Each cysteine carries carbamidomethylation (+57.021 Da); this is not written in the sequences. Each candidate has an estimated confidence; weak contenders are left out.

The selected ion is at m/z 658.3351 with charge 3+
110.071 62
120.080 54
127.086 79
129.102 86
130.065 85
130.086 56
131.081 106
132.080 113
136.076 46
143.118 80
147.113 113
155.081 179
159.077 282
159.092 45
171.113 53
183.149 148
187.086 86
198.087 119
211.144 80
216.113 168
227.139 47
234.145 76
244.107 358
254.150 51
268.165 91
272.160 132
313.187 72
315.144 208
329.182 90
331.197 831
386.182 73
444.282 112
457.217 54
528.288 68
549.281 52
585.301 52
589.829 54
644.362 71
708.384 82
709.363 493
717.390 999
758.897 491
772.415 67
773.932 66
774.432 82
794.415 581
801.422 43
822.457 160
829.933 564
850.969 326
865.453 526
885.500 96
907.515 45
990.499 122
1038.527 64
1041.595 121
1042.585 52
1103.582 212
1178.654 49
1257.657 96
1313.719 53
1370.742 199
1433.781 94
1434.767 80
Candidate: GWAAAVTFNPQAREELGR
Match confidence: 0.90
Other candidates: none found
Molecular formula: C87H133N27O26; Theoretical neutral mass: 1971.9915 Da; Mass error: -4.1 ppm; Explained intensity: 38%; Cleavages seen: 7 of 17; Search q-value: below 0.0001; Species: Mus musculus; Precursor neutral mass: 1971.983 Da; Residues whose order the peaks leave open: G1-W2, T7-F8, P10-R18
Fragment assignments:
110.071 62 ?
120.080 54 imm F
127.086 79 ?
129.102 86 ?
130.065 85 ?
130.086 56 ?
131.081 106 ?
132.080 113 ?
136.076 46 ?
143.118 80 ?
147.113 113 ?
155.081 179 ?
159.077 282 ?
159.092 45 imm W
171.113 53 ?
183.149 148 ?
187.086 86 ?
198.087 119 ?
211.144 80 ?
216.113 168 a2
227.139 47 ?
234.145 76 ?
244.107 358 b2
254.150 51 ?
268.165 91 ?
272.160 132 ?
313.187 72 internal AAAV
315.144 208 b3
329.182 90 ?
331.197 831 ?
386.182 73 b4
444.282 112 ?
457.217 54 b5
528.288 68 y9++
549.281 52 ?
585.301 52 y10++
589.829 54 ?
644.362 71 ?
708.384 82 ?
709.363 493 y12++
717.390 999 ?
758.897 491 y13++
772.415 67 ?
773.932 66 ?
774.432 82 ?
794.415 581 y14++
801.422 43 ?
822.457 160 ?
829.933 564 y15++
850.969 326 ?
865.453 526 y16++
885.500 96 ?
907.515 45 ?
990.499 122 ?
1038.527 64 y9-NH3
1041.595 121 ?
1042.585 52 ?
1103.582 212 ?
1178.654 49 ?
1257.657 96 ?
1313.719 53 ?
1370.742 199 ?
1433.781 94 ?
1434.767 80 ?
Probably mixed in: TGLGPLPGTHGVLQAEIPSK (3+, m/z 658.03): y1 147.11, b2 159.08, y2 234.15, b3 272.16, b4 329.18, y3 331.20, y4 444.28, y6 644.36, y7 772.42, y8 885.50, y10 1041.60, y11 1178.65, y14 1433.78

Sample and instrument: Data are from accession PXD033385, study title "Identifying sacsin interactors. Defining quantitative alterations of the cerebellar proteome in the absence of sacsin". Species listed for the study: Homo sapiens and Mus musculus. Digestion enzyme: trypsin. Fragmentation was carried out by HCD.